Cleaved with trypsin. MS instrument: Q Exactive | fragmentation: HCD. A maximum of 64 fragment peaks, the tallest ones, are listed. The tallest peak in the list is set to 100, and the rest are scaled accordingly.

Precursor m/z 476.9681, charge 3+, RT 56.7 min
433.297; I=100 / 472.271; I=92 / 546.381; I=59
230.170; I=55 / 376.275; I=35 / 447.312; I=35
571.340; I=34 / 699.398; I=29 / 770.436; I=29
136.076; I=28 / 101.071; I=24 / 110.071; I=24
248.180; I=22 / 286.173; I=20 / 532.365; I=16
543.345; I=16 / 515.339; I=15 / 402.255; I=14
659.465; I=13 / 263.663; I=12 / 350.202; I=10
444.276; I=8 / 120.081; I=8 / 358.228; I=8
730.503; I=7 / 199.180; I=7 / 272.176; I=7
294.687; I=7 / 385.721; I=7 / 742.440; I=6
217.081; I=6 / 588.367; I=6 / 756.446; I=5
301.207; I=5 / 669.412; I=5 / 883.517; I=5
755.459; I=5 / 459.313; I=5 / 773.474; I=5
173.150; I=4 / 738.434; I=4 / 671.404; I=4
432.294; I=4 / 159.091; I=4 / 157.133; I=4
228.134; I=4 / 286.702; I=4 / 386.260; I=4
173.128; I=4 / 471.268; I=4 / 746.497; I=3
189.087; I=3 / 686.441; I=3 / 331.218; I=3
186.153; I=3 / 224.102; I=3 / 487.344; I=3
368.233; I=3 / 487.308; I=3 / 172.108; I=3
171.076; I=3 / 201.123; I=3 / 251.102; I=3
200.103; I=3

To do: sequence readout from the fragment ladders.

The precursor ion at m/z 476.9681 carries charge 3+, so its neutral mass is 1427.882 Da.

y series, reading in from the C-terminus, initial value water plus a proton (19.018):
y1 376.275: +357.257 = K(+229.16)
y2 433.297: +57.022 = G
y3 546.381: +113.084 = L/I
y4 659.465: +113.084 = L/I
y5 730.503: +71.038 = A
Interval from the last y ion to the full peptide (MH+): 698.39 = a gap, left open

b ions, from the N-terminus, starting at a proton (1.007):
b1 301.207: +300.200 = A with the terminal +229.16
b2 358.228: +57.021 = G
b3 472.271: +114.043 = N
b4 571.340: +99.069 = V
b5 699.398: +128.058 = Q
b6 770.436: +71.038 = A
b7 883.517: +113.081 = L/I
From the last b ion to the whole peptide (MH+ - H2O): 527.36 = a gap, left open

Match: [TMT6plex]-AGNVQALIGK[TMT6plex], calculated mass 1427.887 Da. The mass differences alone cannot distinguish L from I.

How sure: high
Ions assigned:
mz,ion
101.071,Q immonium
172.108,int(QA-CO)
200.103,int(QA)
228.134,int(VQ)
230.170,intact tag
301.207,b1
358.228,b2
376.275,y1
433.297,y2
444.276,a3
472.271,b3
543.345,a4
546.381,y3
571.340,b4
659.465,y4
671.404,a5
699.398,b5
730.503,y5
742.440,a6
770.436,b6
883.517,b7